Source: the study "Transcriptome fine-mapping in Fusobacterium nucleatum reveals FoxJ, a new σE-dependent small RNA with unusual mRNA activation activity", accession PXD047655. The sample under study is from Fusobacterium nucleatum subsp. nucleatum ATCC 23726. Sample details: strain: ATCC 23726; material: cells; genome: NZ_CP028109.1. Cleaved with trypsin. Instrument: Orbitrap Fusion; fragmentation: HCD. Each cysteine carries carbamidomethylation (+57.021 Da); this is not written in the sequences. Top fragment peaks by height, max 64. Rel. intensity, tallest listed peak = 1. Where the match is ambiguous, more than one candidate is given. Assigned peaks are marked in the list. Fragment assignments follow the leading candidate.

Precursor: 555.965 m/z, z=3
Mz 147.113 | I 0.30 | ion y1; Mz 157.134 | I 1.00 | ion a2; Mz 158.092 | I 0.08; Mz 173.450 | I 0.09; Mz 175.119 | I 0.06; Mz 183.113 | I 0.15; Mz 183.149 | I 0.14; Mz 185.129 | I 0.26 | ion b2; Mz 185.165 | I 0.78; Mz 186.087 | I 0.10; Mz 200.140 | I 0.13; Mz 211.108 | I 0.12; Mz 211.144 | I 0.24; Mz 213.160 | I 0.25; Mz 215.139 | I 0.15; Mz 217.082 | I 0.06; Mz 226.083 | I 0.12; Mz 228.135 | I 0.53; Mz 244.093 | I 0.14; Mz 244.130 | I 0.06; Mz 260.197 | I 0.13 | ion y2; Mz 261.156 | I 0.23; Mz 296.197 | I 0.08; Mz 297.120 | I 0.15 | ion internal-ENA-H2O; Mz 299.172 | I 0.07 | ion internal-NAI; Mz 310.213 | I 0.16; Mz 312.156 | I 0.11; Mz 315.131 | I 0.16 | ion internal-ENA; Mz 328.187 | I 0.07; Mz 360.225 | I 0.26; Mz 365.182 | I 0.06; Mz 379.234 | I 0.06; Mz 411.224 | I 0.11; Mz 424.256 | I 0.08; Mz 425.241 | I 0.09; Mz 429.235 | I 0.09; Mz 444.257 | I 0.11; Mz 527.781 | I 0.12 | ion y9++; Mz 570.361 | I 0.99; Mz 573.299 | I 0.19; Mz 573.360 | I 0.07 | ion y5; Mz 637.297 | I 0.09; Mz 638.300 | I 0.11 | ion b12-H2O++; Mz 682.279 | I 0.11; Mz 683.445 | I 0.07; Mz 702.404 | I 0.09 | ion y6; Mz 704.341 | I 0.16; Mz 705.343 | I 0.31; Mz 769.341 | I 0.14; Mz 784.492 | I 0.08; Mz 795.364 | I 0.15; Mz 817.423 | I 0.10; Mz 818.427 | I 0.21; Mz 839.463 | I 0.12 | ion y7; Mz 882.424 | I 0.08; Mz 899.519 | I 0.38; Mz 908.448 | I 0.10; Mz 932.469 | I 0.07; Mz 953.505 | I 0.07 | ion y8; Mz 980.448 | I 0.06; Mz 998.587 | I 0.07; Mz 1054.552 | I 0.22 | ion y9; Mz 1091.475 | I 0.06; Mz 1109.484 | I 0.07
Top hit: ALENAITNHEAELIK, secure
Modified residues: none
Molecular formula: C72H120N20O25
Calculated monoisotopic mass: 1664.8733 Da
Matched intensity: 26%
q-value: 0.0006
From protein: Glutamate dehydrogenase (gluD, D5RE87)
Position in protein: 299-313
Species: Fusobacterium nucleatum
Precursor neutral mass: 1664.873 Da
Residues the ladder does not order: A1-L2, E3-I6, A11-L13